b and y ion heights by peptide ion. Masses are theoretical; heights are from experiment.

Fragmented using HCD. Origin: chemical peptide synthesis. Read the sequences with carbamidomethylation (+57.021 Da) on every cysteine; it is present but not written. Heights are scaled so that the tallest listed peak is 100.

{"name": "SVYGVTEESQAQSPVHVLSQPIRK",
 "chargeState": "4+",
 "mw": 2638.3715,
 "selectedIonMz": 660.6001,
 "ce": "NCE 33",
 "data": [[147.113, 4, "y_1"], [187.108, 77, "b_2"], [257.179, 5, "y_4++"], [303.214, 7, "y_2"], [350.171, 10, "b_3"], [364.724, 1, "y_6++"], [407.193, 28, "b_4"], [416.298, 2, "y_3"], [421.266, 1, "y_7++"], [425.263, 3, "y_11+++"], [454.273, 3, "y_12+++"], [470.801, 2, "y_8++"], [506.261, 12, "b_5"], [513.351, 42, "y_4"], [520.639, 2, "y_14+++"], [539.330, 34, "y_9++"], [588.864, 5, "y_10++"], [592.336, 2, "y_16+++"], [607.309, 4, "b_6"], [637.391, 58, "y_11++"], [641.409, 10, "y_5"], [680.907, 82, "y_12++"], [712.047, 5, "y_19+++"], [728.441, 30, "y_6"], [744.936, 41, "y_13++"], [780.454, 100, "y_14++"], [818.431, 5, "y_22+++"], [841.525, 36, "y_7"], [844.484, 20, "y_15++"], [865.394, 4, "b_8"], [888.000, 54, "y_16++"], [940.594, 19, "y_8"], [952.521, 38, "y_17++"], [1017.042, 18, "y_18++"], [1067.566, 29, "y_19++"], [1077.653, 13, "y_9"], [1145.611, 4, "y_21++"], [1273.774, 13, "y_11"], [1360.806, 7, "y_12"], [1488.865, 2, "y_13"], [1559.902, 2, "y_14"]]}

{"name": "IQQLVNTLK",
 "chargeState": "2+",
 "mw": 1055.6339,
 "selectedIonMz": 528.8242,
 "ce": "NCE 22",
 "data": [[147.113, 3, "y_1"], [242.150, 66, "b_2"], [260.197, 2, "y_2"], [361.245, 2, "y_3"], [370.208, 14, "b_3"], [408.253, 3, "y_7++"], [472.282, 23, "y_8++"], [475.287, 10, "y_4"], [483.293, 5, "b_4"], [574.356, 13, "y_5"], [582.361, 3, "b_5"], [687.440, 23, "y_6"], [696.404, 1, "b_6"], [815.499, 100, "y_7"], [910.536, 1, "b_8"], [943.557, 4, "y_8"]]}

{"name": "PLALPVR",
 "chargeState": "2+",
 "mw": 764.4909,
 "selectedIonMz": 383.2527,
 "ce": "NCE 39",
 "data": [[175.119, 65, "y_1"], [211.144, 39, "b_2"], [282.181, 22, "b_3"], [371.240, 42, "y_3"], [484.324, 18, "y_4"], [555.361, 100, "y_5"], [668.445, 61, "y_6"]]}